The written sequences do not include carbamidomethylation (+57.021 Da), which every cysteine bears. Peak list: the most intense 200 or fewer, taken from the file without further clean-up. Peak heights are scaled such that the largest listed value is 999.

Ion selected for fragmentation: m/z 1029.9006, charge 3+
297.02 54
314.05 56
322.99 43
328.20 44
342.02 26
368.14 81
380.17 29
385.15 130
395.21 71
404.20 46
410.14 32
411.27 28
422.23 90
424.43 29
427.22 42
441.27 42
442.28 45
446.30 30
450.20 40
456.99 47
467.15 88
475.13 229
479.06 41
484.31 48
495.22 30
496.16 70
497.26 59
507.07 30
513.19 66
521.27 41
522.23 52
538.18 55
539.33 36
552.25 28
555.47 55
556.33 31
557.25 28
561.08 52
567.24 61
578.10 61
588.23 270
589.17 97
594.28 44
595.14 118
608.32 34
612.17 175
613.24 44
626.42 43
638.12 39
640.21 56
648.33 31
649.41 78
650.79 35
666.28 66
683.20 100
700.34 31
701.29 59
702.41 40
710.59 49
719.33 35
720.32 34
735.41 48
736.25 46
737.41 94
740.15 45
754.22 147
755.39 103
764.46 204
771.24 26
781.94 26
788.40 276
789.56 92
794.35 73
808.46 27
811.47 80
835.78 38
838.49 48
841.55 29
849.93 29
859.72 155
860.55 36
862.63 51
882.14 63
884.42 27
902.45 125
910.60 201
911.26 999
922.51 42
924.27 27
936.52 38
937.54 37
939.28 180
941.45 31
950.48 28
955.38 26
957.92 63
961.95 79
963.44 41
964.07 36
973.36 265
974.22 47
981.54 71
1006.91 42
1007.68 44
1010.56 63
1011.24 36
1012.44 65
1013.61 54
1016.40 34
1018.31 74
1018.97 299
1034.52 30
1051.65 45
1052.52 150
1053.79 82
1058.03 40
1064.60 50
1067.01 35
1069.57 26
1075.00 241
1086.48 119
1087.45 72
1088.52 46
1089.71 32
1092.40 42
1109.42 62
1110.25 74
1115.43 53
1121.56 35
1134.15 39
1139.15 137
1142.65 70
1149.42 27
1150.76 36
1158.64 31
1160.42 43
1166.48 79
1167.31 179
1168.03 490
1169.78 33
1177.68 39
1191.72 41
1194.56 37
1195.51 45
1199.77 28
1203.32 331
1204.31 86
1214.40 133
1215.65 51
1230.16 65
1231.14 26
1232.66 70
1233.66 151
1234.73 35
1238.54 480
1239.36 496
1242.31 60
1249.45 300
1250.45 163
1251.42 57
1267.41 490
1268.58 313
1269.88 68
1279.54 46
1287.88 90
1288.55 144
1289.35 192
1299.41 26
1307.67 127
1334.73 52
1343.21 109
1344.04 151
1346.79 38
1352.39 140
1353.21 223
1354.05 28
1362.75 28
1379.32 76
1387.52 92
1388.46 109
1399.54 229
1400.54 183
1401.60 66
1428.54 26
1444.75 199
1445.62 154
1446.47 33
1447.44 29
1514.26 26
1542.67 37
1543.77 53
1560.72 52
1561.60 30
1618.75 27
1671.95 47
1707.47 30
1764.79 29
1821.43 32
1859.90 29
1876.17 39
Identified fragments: 475.13: y4 | 588.23: y5 | 701.29: y6 | 788.40: y7 | 973.36: y9 | 1086.48: y10 | 1214.40: y11 | 1399.54: y13 | 764.46: y14++ | 911.26: y17++ | 1018.97: y20++ | 1075.00: y21++ | 1139.15: y22++ | 1168.03: y23++ | 1203.32: y24++ | 1238.54: y25++ | 1288.55: y26++ | 1352.39: y27++ | 1387.52: y28++ | 1444.75: y29++ | 314.05: b3 | 385.15: b4 | 513.19: b5 | 612.17: b6 | 683.20: b7 | 754.22: b8 | 939.28: b10 | 1052.52: b11 | 1109.42: b12 | 1166.48: b13 | 1267.41: b14 | 1560.72: b17 | 1307.67: b27++ | 955.38: y9-H2O | 297.02: b3-NH3 | 595.14: b6-NH3 | 1092.40: b12-NH3 | 1249.45: b14-H2O | 1343.21: y27-H2O++ or b28++ | 589.17: y5 isotope | 613.24: b6 isotope | 789.56: y7 isotope | 974.22: y9 isotope | 1087.45: y10 isotope | 1268.58: b14 isotope | 1400.54: y13 isotope | 1561.60: b17 isotope
Candidates, best first:
* AQNAQVAAGQLGGTPPVKGQQLNASIIAQTR	0.99
Formula: C131H223N43O43
Matched intensity: 50%
Cleavages seen: 22 of 30
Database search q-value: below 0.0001
Source protein: Multidrug efflux pump subunit AcrB (acrB, P31224)
Taxon: Escherichia coli
Precursor neutral mass: 3086.680 Da
Order not shown by the fragments: A1-Q2, P15-V17, G19-Q20, N23-A24, A28-R31

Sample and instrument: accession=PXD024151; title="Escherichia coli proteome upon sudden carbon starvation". Species sampled: Escherichia coli. Sample details: material: cells. The protease here was trypsin. Data were collected with CID fragmentation on LTQ Orbitrap Elite. Fragment tolerance: 0.5 m/z.